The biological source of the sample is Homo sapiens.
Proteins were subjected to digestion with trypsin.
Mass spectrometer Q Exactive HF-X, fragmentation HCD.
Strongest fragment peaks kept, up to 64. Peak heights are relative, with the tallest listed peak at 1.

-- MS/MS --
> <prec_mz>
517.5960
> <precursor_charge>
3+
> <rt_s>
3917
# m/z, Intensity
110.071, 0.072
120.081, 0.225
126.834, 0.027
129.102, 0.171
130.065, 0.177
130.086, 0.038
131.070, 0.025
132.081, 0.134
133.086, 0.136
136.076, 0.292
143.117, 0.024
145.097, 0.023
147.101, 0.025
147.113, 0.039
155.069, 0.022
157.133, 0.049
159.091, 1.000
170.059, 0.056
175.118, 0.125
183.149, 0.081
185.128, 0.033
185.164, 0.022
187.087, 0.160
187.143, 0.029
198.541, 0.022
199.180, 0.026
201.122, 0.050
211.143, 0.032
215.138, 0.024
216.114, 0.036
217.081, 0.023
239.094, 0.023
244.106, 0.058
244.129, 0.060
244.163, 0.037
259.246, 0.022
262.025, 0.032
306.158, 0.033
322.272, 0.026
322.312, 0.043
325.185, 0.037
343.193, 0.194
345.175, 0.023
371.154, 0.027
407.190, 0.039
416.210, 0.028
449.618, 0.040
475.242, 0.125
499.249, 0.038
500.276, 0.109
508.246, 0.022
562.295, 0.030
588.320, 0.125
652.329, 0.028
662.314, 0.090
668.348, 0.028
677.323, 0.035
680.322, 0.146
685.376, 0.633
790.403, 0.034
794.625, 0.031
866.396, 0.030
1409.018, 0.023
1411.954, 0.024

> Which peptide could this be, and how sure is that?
{"KDTATYWPLNWR": "firm"}

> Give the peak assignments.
{"136.076": "imm. Y", "159.091": "imm. W", "175.118": "y1", "183.149": "int(PL-CO)", "211.143": "int(PL)", "217.081": "int(DT)", "244.129": "b2", "325.185": "int(PLN)", "343.193": "y5^2", "345.175": "b3", "416.210": "b4", "475.242": "y3", "499.249": "b5-H2O", "588.320": "y4", "652.329": "a6", "662.314": "b6-H2O", "668.348": "y5-NH3", "680.322": "b6", "685.376": "y5", "866.396": "b7"}

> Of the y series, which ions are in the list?
y1, y3, y4 and y5.

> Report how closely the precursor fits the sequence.
We calculate m/z 517.5965, so the error is -1.0 ppm.

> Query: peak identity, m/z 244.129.
The ion observed at m/z 244.129 is b2. It represents the first 2 residues (KD), charge 1+.

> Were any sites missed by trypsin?
The count is 1, after K1.